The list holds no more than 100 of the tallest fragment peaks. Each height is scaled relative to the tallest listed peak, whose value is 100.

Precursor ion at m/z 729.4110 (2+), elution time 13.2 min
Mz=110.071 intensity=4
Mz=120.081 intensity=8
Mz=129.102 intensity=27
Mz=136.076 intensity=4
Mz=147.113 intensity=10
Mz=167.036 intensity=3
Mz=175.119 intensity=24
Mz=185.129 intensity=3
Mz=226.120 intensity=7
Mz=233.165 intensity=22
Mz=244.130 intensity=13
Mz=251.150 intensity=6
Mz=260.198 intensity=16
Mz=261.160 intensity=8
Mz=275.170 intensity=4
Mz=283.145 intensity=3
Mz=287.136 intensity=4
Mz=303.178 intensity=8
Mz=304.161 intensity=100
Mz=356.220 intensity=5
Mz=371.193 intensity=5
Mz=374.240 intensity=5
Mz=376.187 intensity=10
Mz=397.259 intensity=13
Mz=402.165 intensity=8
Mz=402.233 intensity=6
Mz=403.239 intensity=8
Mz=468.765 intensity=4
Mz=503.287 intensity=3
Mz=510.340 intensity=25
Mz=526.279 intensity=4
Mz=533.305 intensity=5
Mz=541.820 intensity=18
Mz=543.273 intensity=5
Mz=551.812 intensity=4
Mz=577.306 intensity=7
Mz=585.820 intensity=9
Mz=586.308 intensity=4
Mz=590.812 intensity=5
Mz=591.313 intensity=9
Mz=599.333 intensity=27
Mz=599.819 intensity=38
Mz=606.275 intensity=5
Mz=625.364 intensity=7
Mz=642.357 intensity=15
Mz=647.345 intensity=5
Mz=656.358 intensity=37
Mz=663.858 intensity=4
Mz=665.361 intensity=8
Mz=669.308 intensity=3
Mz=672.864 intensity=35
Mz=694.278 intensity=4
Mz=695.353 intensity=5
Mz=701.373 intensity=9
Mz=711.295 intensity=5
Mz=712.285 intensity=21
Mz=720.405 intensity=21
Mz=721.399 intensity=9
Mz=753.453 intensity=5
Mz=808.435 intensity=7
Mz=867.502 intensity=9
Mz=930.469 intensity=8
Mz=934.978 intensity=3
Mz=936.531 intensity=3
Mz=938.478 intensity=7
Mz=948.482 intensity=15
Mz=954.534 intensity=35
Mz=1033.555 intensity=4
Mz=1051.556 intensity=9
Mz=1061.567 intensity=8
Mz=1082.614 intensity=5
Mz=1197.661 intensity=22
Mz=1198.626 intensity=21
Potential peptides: {"IFDKSNKDIHLK": "99%"}
Modifications: none
Monoisotopic mass: 1456.8038 Da
Bonds covered: 11 of 11
From protein: Amidohydrolase (Celly_2741, F0RAY1)
Taxon: Cellulophaga lytica
Observed mass: 1456.807 Da
Residues the ladder does not order: none
Peak assignments: 147.11: y1, 260.20: y2, 397.26: y3, 510.34: y4, 625.36: y5, 753.45: y6, 867.50: y7, 954.53: y8, 541.82: y9^2+, 1197.66: y10, 599.33: y10^2+, 672.86: y11^2+, 261.16: b2, 376.19: b3, 591.31: b5, 948.48: b8, 1061.57: b9, 1198.63: b10, 599.82: b10^2+, 656.36: b11^2+, 129.10: y1-H2O, 936.53: y8-H2O, 468.77: y8-H2O^2+, 533.31: y9-NH3^2+, 663.86: y11-H2O^2+, 930.47: b8-H2O, 590.81: b10-H2O^2+, 647.35: b11-H2O^2+, 233.17: a2, 720.41: parent-H2O^2+, 244.13: internal DK, 251.15: internal IH, 110.07: H immonium, 120.08: F immonium

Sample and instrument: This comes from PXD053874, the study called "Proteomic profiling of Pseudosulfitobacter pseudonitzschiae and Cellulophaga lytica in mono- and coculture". The study's record names Cellulophaga lytica and Pseudosulfitobacter pseudonitzschiae. Recorded for this sample: material: cells from agar colonies; medium: RMAR agar (1.2% agar). The proteins had been digested by trypsin. The spectra come from Orbitrap Exploris 480, and fragmentation was by HCD.